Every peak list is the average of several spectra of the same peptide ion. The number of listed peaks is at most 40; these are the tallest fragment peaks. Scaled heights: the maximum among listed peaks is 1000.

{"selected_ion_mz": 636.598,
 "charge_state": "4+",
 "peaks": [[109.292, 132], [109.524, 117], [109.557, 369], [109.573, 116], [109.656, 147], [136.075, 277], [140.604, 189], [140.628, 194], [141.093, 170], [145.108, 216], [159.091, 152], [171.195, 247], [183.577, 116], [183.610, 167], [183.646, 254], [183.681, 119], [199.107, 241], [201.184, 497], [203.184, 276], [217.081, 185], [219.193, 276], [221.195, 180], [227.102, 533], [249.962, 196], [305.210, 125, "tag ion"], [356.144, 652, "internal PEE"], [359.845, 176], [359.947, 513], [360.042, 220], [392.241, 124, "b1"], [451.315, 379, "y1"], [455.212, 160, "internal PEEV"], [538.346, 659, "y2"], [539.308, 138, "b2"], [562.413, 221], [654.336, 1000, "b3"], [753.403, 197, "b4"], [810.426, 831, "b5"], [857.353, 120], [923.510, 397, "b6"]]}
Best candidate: [+304.2054]-SFDVGLPEEVSEADLISK[+304.2054] (prob. 90%)
PTMs: an iTRAQ 8-plex tag on the N-terminus and an iTRAQ 8-plex tag on K18 | Chemical formula: C99[13C]14H183N25[15N]2O38 | Backbone bonds with an ion: 8 of 17 | Protein: Bifunctional protein FolD 2 (FOLD2, Q9LHH7) | Residues: 71-88

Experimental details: Biological source: Arabidopsis thaliana. Fragmentation by HCD.